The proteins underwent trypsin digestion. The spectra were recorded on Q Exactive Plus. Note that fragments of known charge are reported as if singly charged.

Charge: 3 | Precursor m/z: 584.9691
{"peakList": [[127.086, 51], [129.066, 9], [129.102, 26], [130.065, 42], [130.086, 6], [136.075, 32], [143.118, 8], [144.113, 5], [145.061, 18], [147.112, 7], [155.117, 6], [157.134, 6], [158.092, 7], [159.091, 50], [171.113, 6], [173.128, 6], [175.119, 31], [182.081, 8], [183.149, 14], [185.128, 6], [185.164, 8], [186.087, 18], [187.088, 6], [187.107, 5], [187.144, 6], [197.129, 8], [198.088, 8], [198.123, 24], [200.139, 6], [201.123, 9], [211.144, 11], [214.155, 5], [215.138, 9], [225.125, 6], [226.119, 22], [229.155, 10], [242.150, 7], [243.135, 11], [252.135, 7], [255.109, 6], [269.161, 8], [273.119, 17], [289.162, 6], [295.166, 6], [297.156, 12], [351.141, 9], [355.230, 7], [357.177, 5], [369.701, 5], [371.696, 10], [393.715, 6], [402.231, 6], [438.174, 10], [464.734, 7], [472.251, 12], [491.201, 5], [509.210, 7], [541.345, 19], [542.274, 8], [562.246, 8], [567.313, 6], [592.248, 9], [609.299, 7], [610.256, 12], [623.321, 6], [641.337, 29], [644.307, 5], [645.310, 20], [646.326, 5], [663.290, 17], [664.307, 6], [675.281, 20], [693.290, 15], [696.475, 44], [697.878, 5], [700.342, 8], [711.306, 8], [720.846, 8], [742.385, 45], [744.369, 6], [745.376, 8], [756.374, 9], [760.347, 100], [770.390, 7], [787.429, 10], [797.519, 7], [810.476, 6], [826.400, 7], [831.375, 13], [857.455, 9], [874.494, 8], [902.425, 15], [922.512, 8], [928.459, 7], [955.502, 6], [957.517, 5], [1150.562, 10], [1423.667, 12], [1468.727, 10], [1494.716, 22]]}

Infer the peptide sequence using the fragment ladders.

Neutral precursor mass: 1751.885 Da, from m/z 584.9691 at charge 3+.

Series: y; read from: C-terminus; start: water plus a proton (19.018):
y1 175.119: +156.101 = R
y? 562.246: +387.127 = unidentified residues
y? 663.290: +101.044 = T
y? 760.347: +97.057 = P
y? 831.375: +71.028 = A
y? 902.425: +71.050 = A
From: last y ion; to: whole peptide (MH+); difference: 850.47 = unidentified residues

b series from the N-terminal end, starting value H+ (1.007):
b? 542.274: +541.267 = unidentified residues
b? 641.337: +99.063 = V
b? 922.512: +281.175 = unidentified residues

The complement of y 902.425 lies 210.14 from b 641.337: a gap that may be L/I + P (this step gives no order)

From these steps alone: [541.267]V[210.14]AAPT[387.127]R.

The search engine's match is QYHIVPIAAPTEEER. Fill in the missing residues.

The gap of 541.267 is QYHI, calculated 541.265.
The gap of 210.14 is PI, calculated 210.137.
The gap of 387.127 is EEE, calculated 387.128.
Peptide mass: 1751.884 Da (calculated).

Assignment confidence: 98%
Ions assigned: 136.075 = imm(Y), 158.092 = y1-NH3, 175.119 = y1, 273.119 = y4-NH3(2+), 369.701 = b6(2+), 542.274 = b4, 562.246 = y4, 623.321 = b5-H2O, 641.337 = b5, 663.290 = y5, 760.347 = y6, 831.375 = y7, 902.425 = y8, 922.512 = b8